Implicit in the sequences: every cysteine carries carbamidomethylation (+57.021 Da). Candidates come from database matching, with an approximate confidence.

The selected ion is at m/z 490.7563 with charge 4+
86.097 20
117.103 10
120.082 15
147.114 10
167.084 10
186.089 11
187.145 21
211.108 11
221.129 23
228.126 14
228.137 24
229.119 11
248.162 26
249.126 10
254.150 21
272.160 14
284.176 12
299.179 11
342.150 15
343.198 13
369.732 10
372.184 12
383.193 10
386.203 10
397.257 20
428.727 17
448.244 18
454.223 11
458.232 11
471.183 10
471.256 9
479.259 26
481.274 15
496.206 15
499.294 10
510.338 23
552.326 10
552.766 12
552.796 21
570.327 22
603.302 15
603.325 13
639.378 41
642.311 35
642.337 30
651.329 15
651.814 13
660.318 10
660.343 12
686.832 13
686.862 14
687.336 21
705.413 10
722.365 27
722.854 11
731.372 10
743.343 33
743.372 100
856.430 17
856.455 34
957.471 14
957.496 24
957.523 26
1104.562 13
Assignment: VQASLAANTFTITGHAETK
Reliability: 0.99
Other candidates: none in contention
PTMs: none | Mass error: -5.1 ppm | Bonds covered: 14 of 18 | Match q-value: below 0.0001 | Source protein: Transcription factor BTF3 (BTF3, P20290) | Location: 123-141 | Measured neutral mass: 1958.996 Da | Residues the ladder does not order: V1-Q2, A3-S4, G14-H15, A16-E17
Labelled peaks: 86.097 is L/I immonium, 120.082 is F immonium, 147.114 is y1+, 186.089 is internal-AN, 211.108 is b2-NH3+, 221.129 is internal-TF-CO, 228.137 is b2+, 248.162 is y2+, 249.126 is internal-TF, 254.150 is internal-ASL-H2O, 272.160 is internal-ASL, 343.198 is internal-ASLA, 372.184 is y7++, 386.203 is b4+, 428.727 is y8++, 448.244 is y4+, 479.259 is y9++, 481.274 is b5-H2O+, 499.294 is b5+, 552.796 is y10++, 570.327 is b6+, 603.302 is y11++, 642.311 is y6+, 651.329 is y12-H2O++, 651.814 is y12-NH3++, 660.343 is y12++, 687.336 is y13-NH3++, 722.365 is y14-H2O++, 722.854 is y14-NH3++, 731.372 is y14++, 743.372 is y7+, 856.455 is b9+, 957.496 is y9+, 1104.562 is b11+

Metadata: Sample species: Homo sapiens. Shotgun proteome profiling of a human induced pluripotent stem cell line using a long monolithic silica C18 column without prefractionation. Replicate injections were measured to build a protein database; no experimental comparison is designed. Sample details: material: induced pluripotent stem cells; strain: 32R1-P32. The peptides result from digestion with trypsin. Acquisition was done on TripleTOF 5600.